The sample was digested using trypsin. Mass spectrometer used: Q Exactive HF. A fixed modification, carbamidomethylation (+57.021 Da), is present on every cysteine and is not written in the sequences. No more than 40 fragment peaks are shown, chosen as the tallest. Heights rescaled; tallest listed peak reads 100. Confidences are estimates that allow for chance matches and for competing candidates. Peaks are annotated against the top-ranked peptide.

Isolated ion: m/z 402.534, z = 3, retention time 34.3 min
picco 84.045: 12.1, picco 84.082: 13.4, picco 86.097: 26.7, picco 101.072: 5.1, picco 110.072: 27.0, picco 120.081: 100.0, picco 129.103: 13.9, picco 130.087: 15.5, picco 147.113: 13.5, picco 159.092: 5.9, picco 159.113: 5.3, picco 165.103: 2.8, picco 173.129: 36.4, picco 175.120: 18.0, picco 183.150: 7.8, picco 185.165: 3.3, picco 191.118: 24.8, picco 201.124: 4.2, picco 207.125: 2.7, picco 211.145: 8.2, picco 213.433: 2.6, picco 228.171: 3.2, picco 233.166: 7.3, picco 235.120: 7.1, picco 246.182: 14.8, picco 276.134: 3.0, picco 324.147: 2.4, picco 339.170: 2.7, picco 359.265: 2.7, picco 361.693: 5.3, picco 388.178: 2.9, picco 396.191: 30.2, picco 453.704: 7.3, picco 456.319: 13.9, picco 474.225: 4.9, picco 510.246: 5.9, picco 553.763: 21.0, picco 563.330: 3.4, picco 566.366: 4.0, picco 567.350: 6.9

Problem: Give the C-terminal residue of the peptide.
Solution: Arginine, written R.

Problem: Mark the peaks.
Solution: 175.120 = y1, 339.170 = y4++, 396.191 = y5++, 453.704 = y6++, 510.246 = y7++, 553.763 = y8++, 474.225 = y3-NH3, 159.113 = a2, 86.097 = L/I immonium, 159.092 = W immonium

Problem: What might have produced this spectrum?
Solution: VSIDNWCRR
Probability correct: 0.99
Alternatives: none